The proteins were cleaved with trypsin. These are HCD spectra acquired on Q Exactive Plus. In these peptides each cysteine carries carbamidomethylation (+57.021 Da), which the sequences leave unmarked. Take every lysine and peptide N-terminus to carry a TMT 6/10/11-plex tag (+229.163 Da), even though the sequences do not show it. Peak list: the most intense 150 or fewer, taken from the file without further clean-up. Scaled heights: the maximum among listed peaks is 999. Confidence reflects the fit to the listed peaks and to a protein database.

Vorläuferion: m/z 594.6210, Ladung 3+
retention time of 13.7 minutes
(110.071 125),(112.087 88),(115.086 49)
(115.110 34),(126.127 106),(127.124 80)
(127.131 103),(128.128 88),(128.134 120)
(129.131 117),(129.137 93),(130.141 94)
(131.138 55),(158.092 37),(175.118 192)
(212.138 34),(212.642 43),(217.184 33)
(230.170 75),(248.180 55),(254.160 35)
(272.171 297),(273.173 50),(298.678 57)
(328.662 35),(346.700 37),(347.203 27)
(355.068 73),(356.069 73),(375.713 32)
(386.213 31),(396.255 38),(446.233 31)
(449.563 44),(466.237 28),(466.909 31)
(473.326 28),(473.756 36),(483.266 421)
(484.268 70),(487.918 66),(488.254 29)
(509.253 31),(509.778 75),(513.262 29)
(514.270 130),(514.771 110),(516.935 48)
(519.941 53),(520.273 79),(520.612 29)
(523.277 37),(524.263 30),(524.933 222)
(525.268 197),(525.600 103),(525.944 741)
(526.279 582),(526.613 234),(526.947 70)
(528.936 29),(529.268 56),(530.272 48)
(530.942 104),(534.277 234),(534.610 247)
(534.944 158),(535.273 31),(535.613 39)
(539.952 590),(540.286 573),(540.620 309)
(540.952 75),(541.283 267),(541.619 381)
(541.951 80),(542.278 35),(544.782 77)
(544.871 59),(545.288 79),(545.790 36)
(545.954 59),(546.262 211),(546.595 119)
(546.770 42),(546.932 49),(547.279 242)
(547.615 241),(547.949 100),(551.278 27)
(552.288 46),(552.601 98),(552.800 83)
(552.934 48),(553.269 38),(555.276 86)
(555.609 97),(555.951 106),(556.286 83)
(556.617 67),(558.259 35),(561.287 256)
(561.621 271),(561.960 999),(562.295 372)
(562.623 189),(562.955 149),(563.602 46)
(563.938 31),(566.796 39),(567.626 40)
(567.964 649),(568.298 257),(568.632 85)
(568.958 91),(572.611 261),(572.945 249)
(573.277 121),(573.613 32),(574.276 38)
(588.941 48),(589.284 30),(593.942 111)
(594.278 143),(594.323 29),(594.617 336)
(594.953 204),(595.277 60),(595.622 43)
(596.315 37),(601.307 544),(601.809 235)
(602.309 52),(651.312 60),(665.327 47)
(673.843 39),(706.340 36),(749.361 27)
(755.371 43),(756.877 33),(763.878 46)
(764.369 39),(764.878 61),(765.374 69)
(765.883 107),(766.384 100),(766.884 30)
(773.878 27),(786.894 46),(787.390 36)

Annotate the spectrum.
y(1) 175.118, y(4) 386.213, y(5) 483.266, b(7) 749.361, b(9)++ 509.778, b(10)++ 566.796, y(1)-NH3 158.092, y(5)-NH3 466.237, y(6)-H3PO4 552.288, b(11)-H3PO4++ 601.307, precursor-H3PO4+++ 561.960, precursor-NH3+++ 588.941, precursor+++ 594.617, imm R-NH3 112.087, tag ion 230.170, reporter 126.127, reporter 127.124, reporter 127.131, reporter 128.128, reporter 128.134, reporter 129.131, reporter 129.137, reporter 130.141, reporter 131.138, y(5) isotope 484.268, precursor-H3PO4+++ isotope 562.295, precursor+++ isotope 594.953, b(11)-H3PO4++ isotope 601.809, b(11)-H3PO4++ 2nd isotope 602.309

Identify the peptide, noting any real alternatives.
SSGGSSGLRNS(ph)PPGGR
Certainty: 0.99
Other contenders: nothing close

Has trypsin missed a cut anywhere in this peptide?
Missed sites: 1, after R9.

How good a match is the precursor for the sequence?
We calculate m/z 594.6213, so the error is -0.5 ppm.